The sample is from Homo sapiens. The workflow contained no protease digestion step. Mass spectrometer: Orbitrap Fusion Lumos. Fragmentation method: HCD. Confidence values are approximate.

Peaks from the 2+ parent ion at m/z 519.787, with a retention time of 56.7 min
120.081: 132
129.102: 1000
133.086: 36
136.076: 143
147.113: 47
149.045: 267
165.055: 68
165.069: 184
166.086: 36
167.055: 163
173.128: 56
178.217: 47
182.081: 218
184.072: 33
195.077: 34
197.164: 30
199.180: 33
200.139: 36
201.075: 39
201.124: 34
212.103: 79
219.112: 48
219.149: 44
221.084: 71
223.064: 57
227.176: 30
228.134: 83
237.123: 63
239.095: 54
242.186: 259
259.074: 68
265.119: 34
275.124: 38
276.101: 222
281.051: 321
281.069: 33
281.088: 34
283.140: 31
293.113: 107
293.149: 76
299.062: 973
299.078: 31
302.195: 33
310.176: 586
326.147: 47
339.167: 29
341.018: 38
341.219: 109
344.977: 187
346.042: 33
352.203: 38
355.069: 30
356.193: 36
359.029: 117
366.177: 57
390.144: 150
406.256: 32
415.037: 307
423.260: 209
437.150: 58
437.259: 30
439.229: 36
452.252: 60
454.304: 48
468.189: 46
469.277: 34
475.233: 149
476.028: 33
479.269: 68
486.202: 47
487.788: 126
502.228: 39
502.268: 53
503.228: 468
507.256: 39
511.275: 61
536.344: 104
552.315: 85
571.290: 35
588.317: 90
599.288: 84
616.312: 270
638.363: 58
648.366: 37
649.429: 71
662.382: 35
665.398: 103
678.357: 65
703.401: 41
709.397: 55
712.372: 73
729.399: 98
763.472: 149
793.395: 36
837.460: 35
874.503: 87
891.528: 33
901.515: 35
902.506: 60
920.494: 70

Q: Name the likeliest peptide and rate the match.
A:
1. M(+15.99)QNIILKY [near certain, 99%]

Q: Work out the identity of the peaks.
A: immonium Y = 136.076, y1 = 182.081, b2-CH4SO = 212.103, b2-NH3 = 259.074, b2 = 276.101, y2-NH3 = 293.149, y2 = 310.176, b3-CH4SO = 326.147, int NII = 341.219, int QNI = 356.193, b3 = 390.144, y3 = 423.260, b4-CH4SO = 439.229, int NIIL = 454.304, int QNII = 469.277, a4 = 475.233, b4-NH3 = 486.202, precursor-CH4SO++ = 487.788, b4 = 503.228, precursor-NH3++ = 511.275, y4 = 536.344, b5-CH4SO = 552.315, a5 = 588.317, b5-NH3 = 599.288, b5 = 616.312, y5 = 649.429, b6-CH4SO = 665.398, b6-NH3 = 712.372, b6 = 729.399, y6 = 763.472, y7-NH3 = 874.503, y7 = 891.528